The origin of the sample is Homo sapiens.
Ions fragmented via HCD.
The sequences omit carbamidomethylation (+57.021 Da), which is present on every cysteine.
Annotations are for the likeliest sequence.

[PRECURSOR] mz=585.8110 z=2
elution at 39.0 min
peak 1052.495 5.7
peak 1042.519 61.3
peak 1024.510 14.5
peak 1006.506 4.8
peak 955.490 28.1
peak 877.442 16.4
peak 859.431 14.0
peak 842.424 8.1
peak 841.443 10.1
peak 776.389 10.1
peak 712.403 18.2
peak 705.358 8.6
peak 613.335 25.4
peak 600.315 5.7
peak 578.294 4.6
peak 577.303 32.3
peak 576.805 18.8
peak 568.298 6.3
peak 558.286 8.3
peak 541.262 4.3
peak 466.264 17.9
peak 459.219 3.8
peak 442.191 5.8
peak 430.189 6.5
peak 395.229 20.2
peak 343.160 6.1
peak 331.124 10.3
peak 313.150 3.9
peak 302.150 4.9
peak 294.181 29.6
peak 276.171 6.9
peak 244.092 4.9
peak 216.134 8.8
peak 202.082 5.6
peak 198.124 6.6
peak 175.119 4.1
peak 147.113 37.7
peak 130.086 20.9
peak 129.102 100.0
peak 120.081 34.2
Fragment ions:
  147.113 y1 +K
  294.181 y2 +F
  395.229 y3 +T
  466.264 y4 +A
  613.335 y5 +F
  712.403 y6 +V
  841.443 y7 +E
  955.490 y8 +N
  1042.519 y9 +S
  216.134 b2 +KS
  459.219 b4 +NE
  558.286 b5 +V
  705.358 b6 +F
  776.389 b7 +A
  877.442 b8 +T
  1024.510 b9 +F
  129.102 y1-H2O
  130.086 y1-NH3
  276.171 y2-H2O
  198.124 b2-H2O
  313.150 b3-NH3
  442.191 b4-NH3
  541.262 b5-NH3
  859.431 b8-H2O
  1006.506 b9-H2O
  576.805 parent-H2O(2+)
  577.303 parent-NH3(2+)
  202.082 int SN
  244.092 int NE
  331.124 int SNE
  343.160 int NEV
  120.081 Imm-F
Possible sequences:
#1 KSNEVFATFK (firm, 99%)
Formula: C54H83N13O16; Monoisotopic mass: 1169.6081 Da; Precursor error: -0.5 ppm; Cleavages seen: 9 of 9; Source protein: Beta-taxilin (TXLNB, Q8N3L3); Protein positions: 376-385; Order not shown by the fragments: none